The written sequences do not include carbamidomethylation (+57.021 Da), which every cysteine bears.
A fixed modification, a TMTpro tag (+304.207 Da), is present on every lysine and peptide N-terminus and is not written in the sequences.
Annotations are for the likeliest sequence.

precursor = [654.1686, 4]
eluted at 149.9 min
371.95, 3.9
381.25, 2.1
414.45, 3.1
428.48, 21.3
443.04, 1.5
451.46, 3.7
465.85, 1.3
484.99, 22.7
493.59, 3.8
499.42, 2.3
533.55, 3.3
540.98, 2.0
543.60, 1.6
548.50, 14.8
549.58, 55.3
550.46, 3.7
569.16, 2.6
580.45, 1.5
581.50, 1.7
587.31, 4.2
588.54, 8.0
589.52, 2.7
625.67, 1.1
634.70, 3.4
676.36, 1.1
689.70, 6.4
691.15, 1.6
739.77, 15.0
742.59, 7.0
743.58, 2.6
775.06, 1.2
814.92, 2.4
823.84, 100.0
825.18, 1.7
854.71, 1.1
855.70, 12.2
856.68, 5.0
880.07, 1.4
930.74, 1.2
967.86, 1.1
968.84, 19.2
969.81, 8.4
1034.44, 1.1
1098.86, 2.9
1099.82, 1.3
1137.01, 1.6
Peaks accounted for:
* 451.46 = y1 +K
* 548.50 = y2 +P
* 739.77 = y8++
* 823.84 = y10++ +PA
* 549.58 = y10+++
* 588.54 = b3 +GLL
* 742.59 = b5 +PG
* 855.70 = b6 +L
* 428.48 = b6++
* 968.84 = b7 +L
* 484.99 = b7++
* 533.55 = b8++ +P
* 569.16 = b9++ +A
* 589.52 = b3 iso1
* 743.58 = b5 iso1
* 856.68 = b6 iso1
* 969.81 = b7 iso1
Hits:
- GLLPGLLPAPADKLTPK - 99%
Mods: only the fixed ones
Formula: C104[13C]21H212N22[15N]6O30
Theoretical neutral mass: 2612.6451 Da
Mass error: +0.1 ppm
Intensity explained: 83%
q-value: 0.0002
From protein: Enhancer of mRNA-decapping protein 4 (EDC4, Q6P2E9)
Taxon: Homo sapiens
Observed mass: 2612.645 Da

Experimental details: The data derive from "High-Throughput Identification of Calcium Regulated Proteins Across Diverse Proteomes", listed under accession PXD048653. The sample was sourced from Homo sapiens. Enzyme: trypsin. Acquisition details: instrument Orbitrap Eclipse, fragmentation CID. The fragment scans are low resolution (about ±0.5 m/z).